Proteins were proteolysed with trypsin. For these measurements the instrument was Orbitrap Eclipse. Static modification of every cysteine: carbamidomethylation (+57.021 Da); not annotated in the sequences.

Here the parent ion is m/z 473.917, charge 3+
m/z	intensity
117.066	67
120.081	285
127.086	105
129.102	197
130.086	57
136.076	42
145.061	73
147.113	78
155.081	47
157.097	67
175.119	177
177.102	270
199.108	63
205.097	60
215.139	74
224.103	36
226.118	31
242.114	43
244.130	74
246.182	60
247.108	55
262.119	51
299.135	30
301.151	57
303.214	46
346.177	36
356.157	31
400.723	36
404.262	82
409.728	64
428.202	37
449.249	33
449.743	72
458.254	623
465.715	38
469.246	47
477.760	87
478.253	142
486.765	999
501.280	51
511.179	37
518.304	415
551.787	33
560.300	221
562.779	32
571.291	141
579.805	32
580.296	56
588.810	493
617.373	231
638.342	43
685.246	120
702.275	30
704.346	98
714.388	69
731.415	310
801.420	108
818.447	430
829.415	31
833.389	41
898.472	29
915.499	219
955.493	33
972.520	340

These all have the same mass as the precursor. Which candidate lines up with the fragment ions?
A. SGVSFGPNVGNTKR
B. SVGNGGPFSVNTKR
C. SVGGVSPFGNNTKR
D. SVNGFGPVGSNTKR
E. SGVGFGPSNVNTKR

SGVGFGPSNVNTKR, labeled E. Series b and y, matched ions: 8 for A, 7 for B, 8 for C, 8 for D and 18 for E.

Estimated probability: 99%
Fragment matches: 175.12 y1, 303.21 y2, 404.26 y3, 518.30 y4, 617.37 y5, 731.42 y6, 818.45 y7, 409.73 y7(2+), 915.50 y8, 458.25 y8(2+), 972.52 y9, 486.77 y9(2+), 560.30 y10(2+), 588.81 y11(2+), 638.34 y12(2+), 145.06 b2, 244.13 b3, 301.15 b4, 501.28 y4-17, 714.39 y6-17, 801.42 y7-17, 400.72 y7-18(2+), 898.47 y8-17, 449.25 y8-18(2+), 449.74 y8-17(2+), 955.49 y9-17, 477.76 y9-18(2+), 478.25 y9-17(2+), 551.79 y10-17(2+), 579.81 y11-18(2+), 580.30 y11-17(2+), 226.12 b3-18, 117.07 a2, 127.09 int(GP-28), 129.10 int(GV-28), 155.08 int(GP), 157.10 int(GV), 177.10 int(GF-28), 205.10 int(GF), 224.10 int(GPS-18), 242.11 int(GPS), 262.12 int(GFG), 299.14 int(PSN), 356.16 int(GPSN), 120.08 imm. F